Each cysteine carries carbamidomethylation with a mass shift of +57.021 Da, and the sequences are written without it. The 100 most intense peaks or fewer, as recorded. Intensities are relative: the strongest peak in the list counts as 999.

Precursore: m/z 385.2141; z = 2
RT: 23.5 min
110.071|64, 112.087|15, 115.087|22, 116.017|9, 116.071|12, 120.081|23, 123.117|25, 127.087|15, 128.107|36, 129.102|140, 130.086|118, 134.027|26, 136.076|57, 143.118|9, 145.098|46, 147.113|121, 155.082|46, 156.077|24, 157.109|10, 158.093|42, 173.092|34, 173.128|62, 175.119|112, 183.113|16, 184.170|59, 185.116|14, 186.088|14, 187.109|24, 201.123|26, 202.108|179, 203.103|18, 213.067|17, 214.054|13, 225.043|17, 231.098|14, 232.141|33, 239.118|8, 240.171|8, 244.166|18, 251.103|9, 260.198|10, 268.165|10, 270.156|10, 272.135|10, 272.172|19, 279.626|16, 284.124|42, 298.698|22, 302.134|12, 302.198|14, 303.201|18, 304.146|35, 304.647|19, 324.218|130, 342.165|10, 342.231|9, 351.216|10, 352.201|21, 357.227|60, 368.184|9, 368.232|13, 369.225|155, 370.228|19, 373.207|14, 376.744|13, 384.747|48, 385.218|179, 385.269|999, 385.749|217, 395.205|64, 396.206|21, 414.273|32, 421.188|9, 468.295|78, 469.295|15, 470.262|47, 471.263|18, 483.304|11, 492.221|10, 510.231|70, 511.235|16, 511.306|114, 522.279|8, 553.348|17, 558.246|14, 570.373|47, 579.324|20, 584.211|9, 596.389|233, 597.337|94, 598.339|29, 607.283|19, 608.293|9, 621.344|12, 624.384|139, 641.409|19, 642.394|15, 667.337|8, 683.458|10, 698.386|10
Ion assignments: Imm-R-NH3 112.09; a2 145.10; b2-H2O 155.08; y1-H2O 157.11; y1-NH3 158.09; b2 173.09; y1 175.12; y2 272.17; b3-H2O 284.12; b3 302.13; y3-H2O 351.22; y3-NH3 352.20; y3 369.23; y3 iso1 370.23; precursor++ 385.22; y4 468.30; y4 iso1 469.30; y5-H2O 579.32; y5 597.34; y5 iso1 598.34; y6 698.39
Rank 1: ATEVPPR - 99%
PTMs: none
Calculated monoisotopic mass: 768.4130 Da
Mass error: +0.8 ppm
Matched intensity: 20%
Bonds covered: 6 of 6
Source protein: Villin-1 (vil1, F1QVU3)
Position in protein: 532-538
Species: Danio rerio
Observed mass: 768.414 Da
Order taken from the database: none

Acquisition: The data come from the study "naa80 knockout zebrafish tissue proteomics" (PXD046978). The origin of the sample is Danio rerio. Sample details: material: gut; genotype: wild type. Digested with trypsin. Peptides were fragmented with HCD and the spectra were recorded on Orbitrap Exploris 480.